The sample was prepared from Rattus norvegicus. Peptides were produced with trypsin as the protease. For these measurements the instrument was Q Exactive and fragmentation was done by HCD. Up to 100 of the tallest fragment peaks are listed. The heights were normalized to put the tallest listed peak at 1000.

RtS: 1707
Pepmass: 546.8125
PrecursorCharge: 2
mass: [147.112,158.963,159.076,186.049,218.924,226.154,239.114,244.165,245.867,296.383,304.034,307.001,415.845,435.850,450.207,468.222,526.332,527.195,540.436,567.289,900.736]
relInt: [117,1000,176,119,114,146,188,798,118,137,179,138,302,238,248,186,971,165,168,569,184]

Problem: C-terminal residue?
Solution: Lysine, K.

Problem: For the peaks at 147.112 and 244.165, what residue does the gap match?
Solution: For a gap of 97.053, the match is proline (P), with residue mass 97.053.

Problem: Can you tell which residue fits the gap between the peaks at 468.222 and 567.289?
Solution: Gap: 99.067 | Match: valine (V) | Residue mass: 99.068

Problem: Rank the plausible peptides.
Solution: TGATHVPGKPK
Certainty: very high, 99%

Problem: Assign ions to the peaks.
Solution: 147.112 is y1; 244.165 is y2; 526.332 is y5; 159.076 is b2; 468.222 is b5; 567.289 is b6; 226.154 is y2-H2O; 450.207 is b5-H2O; 239.114 is internal-TH

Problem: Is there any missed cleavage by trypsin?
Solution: Missed sites: 0.

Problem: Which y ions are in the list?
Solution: y1, y2 and y5.

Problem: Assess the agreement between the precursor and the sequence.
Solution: Calculated m/z 546.8116 implies an error of +1.6 ppm.

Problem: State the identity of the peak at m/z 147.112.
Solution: The signal at m/z 147.112 corresponds to y1, namely the last residue (K), charge 1+.